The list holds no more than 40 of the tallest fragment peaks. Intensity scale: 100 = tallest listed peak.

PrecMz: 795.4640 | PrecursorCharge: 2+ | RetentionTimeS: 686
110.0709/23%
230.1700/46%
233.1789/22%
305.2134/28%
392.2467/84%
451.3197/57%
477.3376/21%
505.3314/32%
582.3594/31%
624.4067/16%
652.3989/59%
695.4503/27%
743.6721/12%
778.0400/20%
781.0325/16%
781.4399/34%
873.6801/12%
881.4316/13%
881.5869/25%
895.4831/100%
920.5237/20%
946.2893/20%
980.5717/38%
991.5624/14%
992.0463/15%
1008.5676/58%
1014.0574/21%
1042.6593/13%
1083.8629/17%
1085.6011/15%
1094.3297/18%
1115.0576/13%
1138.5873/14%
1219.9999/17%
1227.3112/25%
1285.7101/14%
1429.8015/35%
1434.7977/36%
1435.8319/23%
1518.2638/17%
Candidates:
1) [TMTpro]-SIFENLMK[TMTpro] (99%)
PTMs: a TMTpro tag on the N-terminus and a TMTpro tag on K8
Elemental formula: C60[13C]14H122N12[15N]4O19S
Mass error: -0.6 ppm
Share of listed intensity explained: 55%
Backbone bonds with an ion: 7 of 7
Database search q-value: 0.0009
Precursor neutral mass: 1588.913 Da
Residues whose order the peaks leave open: none
Annotation: cleaved tag = 305.21, b1 = 392.25, y1 = 451.32, a2 = 477.34, b2 = 505.33, y2 = 582.36, a3 = 624.41, b3 = 652.40, y3 = 695.45, b4 = 781.44, b5 = 895.48, y5-H2O = 920.52, a6 = 980.57, b6 = 1008.57, y6 = 1085.60

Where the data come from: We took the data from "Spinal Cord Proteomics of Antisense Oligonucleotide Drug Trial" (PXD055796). Sample: Homo sapiens. Recorded for this sample: run type: fraction series; material: spinal cord tissue; extract: high-pH reversed-phase peptide fraction; fraction: 25. Protease used: trypsin. The spectra come from Orbitrap Astral, and fragmentation was by HCD.